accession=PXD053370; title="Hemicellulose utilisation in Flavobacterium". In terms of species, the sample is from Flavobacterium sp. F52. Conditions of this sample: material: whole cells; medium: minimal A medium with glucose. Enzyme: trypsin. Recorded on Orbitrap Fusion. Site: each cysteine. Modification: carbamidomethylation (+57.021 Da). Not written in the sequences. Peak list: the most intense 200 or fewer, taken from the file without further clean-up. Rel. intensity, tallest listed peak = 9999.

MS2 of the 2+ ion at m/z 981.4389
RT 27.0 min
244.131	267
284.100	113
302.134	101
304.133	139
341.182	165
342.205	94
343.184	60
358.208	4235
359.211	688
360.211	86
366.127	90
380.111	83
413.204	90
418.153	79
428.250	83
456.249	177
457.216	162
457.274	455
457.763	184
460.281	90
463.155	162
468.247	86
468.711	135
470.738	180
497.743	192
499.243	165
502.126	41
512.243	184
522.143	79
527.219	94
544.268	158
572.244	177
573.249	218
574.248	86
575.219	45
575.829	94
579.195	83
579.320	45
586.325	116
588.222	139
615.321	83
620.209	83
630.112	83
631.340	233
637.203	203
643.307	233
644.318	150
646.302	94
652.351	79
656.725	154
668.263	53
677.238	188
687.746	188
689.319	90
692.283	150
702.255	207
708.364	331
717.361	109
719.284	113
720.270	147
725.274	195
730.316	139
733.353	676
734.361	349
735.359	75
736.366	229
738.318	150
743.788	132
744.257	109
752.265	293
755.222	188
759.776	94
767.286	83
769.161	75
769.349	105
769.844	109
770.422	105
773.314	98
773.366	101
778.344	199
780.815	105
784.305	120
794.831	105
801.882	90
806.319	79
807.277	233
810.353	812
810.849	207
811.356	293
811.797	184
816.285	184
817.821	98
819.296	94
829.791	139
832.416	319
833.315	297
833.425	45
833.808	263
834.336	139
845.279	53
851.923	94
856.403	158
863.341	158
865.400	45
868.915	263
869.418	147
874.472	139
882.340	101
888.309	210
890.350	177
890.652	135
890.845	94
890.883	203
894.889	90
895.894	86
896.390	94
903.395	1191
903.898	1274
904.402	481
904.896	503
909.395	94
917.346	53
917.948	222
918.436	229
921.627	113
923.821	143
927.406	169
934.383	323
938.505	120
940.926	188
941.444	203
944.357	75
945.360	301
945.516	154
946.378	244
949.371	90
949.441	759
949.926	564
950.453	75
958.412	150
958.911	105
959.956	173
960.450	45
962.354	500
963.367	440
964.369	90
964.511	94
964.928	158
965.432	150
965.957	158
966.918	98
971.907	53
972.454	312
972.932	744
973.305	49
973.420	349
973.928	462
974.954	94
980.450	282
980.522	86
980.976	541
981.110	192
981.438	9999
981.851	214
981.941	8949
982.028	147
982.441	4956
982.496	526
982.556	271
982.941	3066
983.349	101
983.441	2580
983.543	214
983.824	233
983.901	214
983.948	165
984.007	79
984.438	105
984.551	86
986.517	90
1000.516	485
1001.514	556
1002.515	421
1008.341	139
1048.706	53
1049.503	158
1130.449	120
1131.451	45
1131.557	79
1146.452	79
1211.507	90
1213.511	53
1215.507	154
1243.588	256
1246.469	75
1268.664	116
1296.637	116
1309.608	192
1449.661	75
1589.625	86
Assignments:
- 244.131: y2-NH3
- 341.182: y3-NH3
- 358.208: y3
- 359.211: y3 iso1
- 360.211: y3 iso2
- 457.216: b4
- 457.274: y4
- 572.244: b5
- 586.325: y5
- 643.307: int PAVM(+15.99)EV
- 702.255: b6-NH3
- 719.284: b6
- 733.353: y6
- 734.361: y6 iso1
- 735.359: y6 iso2
- 810.353: y14^2
- 810.849: y14^2 iso1
- 811.356: y14^2 iso2
- 816.285: b7-NH3
- 832.416: y7
- 833.315: b7
- 833.425: y7 iso1
- 894.889: y15-NH3^2
- 903.395: y15^2
- 903.898: y15^2 iso1
- 904.402: y15^2 iso2
- 904.896: y15^2 iso3
- 944.357: b8-H2O
- 949.441: p-CH4SO^2
- 962.354: b8
- 972.454: p-H2O^2
- 972.932: p-NH3^2
- 981.438: p^2
- 981.941: p^2 iso1
- 982.441: p^2 iso2
- 982.941: p^2 iso3
- 1000.516: y9
- 1001.514: y9 iso1
- 1002.515: y9 iso2
- 1130.449: b10
- 1131.451: b10 iso1
- 1211.507: b11-H2O
- 1243.588: y11
Top candidate: GVWNDM(+15.99)NEPAVM(+15.99)EVPNK
ID confidence: very strong
Other possibilities: n/a
Modifications: oxidation on M6 and oxidation on M12
Elemental formula: C83H128N22O29S2
Error: -1.4 ppm
Share of listed intensity explained: 64%
Bond coverage: 12 of 16
Observed mass: 1960.863 Da
Order not shown by the fragments: G1-V2, P9-A10, P15-K17